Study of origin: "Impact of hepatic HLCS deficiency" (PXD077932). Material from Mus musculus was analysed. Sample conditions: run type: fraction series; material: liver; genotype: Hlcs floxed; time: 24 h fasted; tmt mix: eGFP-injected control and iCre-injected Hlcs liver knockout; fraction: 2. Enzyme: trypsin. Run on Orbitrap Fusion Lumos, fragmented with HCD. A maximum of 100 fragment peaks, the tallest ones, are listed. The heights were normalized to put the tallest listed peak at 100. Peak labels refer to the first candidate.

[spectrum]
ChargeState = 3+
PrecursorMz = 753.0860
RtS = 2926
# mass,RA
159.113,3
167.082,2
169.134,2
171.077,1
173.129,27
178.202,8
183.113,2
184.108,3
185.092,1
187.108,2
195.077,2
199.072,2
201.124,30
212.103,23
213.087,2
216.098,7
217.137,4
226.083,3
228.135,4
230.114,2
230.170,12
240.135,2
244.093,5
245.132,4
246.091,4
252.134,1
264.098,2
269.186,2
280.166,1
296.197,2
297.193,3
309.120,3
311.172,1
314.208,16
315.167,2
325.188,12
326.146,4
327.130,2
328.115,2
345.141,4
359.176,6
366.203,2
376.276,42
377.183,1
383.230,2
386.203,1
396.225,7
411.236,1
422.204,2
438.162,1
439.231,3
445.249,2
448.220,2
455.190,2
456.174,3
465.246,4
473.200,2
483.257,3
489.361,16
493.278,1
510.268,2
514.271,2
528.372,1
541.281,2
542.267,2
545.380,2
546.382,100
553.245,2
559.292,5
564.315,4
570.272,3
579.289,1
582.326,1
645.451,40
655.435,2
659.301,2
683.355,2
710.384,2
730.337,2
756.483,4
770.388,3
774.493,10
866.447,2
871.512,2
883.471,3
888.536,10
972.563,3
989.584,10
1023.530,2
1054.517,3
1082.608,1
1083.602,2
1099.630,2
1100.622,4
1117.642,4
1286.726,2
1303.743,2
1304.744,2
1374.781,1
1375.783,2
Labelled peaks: y1 (376.28), y2 (489.36), y3 (546.38), y4 (645.45), y5 (774.49), y6 (888.54), y7 (989.58), y8 (1117.64), y10 (1303.74), y11 (1374.78), b2 (201.12), b3 (314.21), b4 (445.25), b5 (559.29), b7 (770.39), b8 (883.47), y3-H2O (528.37), y5-H2O (756.48), y6-NH3 (871.51), y7-NH3 (972.56), y8-H2O (1099.63), y8-NH3 (1100.62), y10-NH3 (1286.73), b2-H2O (183.11), b3-H2O (296.20), b5-H2O (541.28), b5-NH3 (542.27), b8-NH3 (866.45), b10-H2O (1023.53), a2 (173.13), int. SV-CO (159.11), int. NP-CO (184.11), int. SV (187.11), int. NP (212.10), int. TN (216.10), int. LM-CO (217.14), int. NE-H2O (226.08), int. NI (228.14), int. QT (230.11), int. NE (244.09), int. LM (245.13), int. MN (246.09), int. SVQ (315.17), int. PNI (325.19), int. NPN (326.15), int. TNE-H2O (327.13), int. TNE (345.14), int. LMN (359.18), int. NIAS (386.20), int. PNIA (396.23), int. NPNI (439.23), int. QTNE (473.20), int. PNIAS (483.26), int. PNIASV (582.33), intact tag (230.17), y10 M+1 (1304.74), y11 M+1 (1375.78)
Best hit: TVLMNPNIASVQTNEVGLK[TMT6plex], probability 99%
PTMs: a TMT 6/10/11-plex tag on K19 | Error: +0.5 ppm | Matched intensity: 84% | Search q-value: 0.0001 | Protein: Carbamoyl-phosphate synthase [ammonia], mitochondrial (Cps1, Q8C196) | Residues: 459-477 | Species: Mus musculus | Order not shown by the fragments: T1-V2, P6-N7, S10-V11